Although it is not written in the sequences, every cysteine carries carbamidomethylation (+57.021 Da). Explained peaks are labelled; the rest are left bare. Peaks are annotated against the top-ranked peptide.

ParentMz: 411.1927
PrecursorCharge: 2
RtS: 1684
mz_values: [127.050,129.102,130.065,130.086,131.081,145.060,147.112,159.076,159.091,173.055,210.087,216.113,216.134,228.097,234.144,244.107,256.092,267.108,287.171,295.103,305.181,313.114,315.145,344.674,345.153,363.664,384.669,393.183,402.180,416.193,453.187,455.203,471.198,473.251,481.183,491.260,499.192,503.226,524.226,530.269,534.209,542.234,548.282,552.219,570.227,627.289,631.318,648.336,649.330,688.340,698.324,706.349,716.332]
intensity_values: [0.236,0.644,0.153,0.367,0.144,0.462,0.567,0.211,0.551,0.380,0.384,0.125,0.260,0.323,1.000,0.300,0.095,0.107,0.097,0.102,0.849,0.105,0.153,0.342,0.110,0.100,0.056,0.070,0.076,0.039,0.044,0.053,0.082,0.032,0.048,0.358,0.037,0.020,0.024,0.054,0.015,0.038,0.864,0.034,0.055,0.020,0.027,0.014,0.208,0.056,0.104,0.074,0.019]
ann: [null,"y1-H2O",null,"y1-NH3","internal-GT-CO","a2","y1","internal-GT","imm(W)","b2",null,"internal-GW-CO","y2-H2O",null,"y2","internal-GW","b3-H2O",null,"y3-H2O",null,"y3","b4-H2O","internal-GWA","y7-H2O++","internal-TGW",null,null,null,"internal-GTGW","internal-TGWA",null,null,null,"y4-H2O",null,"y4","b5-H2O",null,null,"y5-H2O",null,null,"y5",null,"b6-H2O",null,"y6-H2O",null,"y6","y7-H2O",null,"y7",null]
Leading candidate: DGTGWASK, probability 0.99
Calculated monoisotopic mass: 820.3715 Da
Backbone bonds with an ion: 7 of 7
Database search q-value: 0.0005
Stretches of unproven order: none

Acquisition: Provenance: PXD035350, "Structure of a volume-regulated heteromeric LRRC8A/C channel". Organisms in this study: Homo sapiens and Mus musculus. Peptides were produced with trypsin as the protease. For these measurements the instrument was Orbitrap Exploris 480.